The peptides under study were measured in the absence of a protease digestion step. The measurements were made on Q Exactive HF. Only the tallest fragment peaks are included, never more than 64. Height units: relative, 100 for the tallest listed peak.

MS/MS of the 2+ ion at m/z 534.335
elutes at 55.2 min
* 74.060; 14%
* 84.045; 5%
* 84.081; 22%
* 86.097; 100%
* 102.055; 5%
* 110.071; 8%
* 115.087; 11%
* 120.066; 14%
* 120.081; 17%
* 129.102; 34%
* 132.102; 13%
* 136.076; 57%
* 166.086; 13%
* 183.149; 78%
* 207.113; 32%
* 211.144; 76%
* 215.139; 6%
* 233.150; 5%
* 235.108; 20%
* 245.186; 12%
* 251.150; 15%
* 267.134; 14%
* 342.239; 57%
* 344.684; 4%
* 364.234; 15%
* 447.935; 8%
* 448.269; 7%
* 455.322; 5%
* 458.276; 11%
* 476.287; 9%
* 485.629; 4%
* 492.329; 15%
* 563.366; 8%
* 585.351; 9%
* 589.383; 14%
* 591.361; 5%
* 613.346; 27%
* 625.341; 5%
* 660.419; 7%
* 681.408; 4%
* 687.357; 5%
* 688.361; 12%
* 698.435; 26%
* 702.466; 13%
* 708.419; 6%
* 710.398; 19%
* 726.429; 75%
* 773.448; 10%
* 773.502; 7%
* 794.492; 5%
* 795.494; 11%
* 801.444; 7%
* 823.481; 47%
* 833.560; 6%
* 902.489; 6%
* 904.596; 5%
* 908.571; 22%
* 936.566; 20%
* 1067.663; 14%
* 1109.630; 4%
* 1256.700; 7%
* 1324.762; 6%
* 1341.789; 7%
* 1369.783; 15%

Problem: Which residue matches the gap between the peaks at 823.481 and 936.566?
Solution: The residue mass of leucine or isoleucine (L/I) is 113.084, which matches the gap of 113.085.

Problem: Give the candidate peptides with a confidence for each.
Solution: YAKIHIPII
Confidence: confident, 99%
Other candidates: none

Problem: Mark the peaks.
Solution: y1 +I = 132.102, y2 +I = 245.186, y3 +P = 342.239, y4 +I = 455.322, y7 +KIH = 833.560, y8 +A = 904.596, b2 +YA = 235.108, b4 +KI = 476.287, b5 +H = 613.346, b6 +I = 726.429, b7 +P = 823.481, b8 +I = 936.566, b4-H2O = 458.276, b6-H2O = 708.419, a2 = 207.113, a5 = 585.351, a6 = 698.435, a8 = 908.571, p = 1067.663, internal IP-CO = 183.149, internal IP = 211.144, internal IH = 251.150, internal IHI = 364.234, internal KIHI = 492.329, imm. K-NH3 = 84.081, imm. L/I = 86.097, imm. H = 110.071, imm. Y = 136.076

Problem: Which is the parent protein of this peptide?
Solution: Dolichyl-diphosphooligosaccharide--protein glycosyltransferase subunit STT3B (STT3B, Q8TCJ2, Homo sapiens), residues 392 to 400.

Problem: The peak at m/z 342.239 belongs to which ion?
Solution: Identity of m/z 342.239: y3 - the last 3 residues (PII), charge 1+.

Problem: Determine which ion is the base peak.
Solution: The ion imm. L/I gives the peak at m/z 86.097; it corresponds to the immonium ion of leucine or isoleucine.